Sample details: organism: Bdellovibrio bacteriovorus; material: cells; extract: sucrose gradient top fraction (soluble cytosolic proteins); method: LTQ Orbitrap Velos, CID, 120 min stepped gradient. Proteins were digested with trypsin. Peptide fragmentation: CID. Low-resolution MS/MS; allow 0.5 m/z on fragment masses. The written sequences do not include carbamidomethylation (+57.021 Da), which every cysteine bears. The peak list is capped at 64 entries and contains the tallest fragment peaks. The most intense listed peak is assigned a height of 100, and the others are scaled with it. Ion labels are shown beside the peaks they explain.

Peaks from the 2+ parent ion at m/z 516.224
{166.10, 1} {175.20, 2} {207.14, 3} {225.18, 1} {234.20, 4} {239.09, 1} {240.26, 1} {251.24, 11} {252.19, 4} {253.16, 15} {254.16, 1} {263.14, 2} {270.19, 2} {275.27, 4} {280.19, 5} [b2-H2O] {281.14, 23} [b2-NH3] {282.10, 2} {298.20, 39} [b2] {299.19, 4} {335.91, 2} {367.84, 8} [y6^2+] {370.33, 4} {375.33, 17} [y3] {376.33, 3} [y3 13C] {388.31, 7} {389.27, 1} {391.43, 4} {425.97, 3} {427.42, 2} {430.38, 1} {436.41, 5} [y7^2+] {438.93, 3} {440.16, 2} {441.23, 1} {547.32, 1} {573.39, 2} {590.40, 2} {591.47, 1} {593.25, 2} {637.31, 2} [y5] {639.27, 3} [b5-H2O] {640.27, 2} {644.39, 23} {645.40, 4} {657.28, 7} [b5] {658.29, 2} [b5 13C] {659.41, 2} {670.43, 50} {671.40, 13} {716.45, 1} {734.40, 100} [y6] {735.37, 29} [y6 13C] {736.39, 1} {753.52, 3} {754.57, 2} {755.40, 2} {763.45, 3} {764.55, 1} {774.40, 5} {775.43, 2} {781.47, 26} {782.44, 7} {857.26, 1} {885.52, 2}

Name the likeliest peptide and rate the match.
CHPM[Oxidation]DSIR
Confidence: near certain, 99%
Lower-ranked matches: none close

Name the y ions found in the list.
y3, y5, y6 and y7.

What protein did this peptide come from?
Citrate synthase (B9G79_06715, A0A1Z3N722, Bdellovibrio bacteriovorus), residues 104 to 111; the same sequence is also encoded elsewhere (other genes: 2).

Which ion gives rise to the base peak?
m/z 734.40 is y6: the last 6 residues (PMDSIR), charge 1+.

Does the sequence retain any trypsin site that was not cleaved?
No site was missed.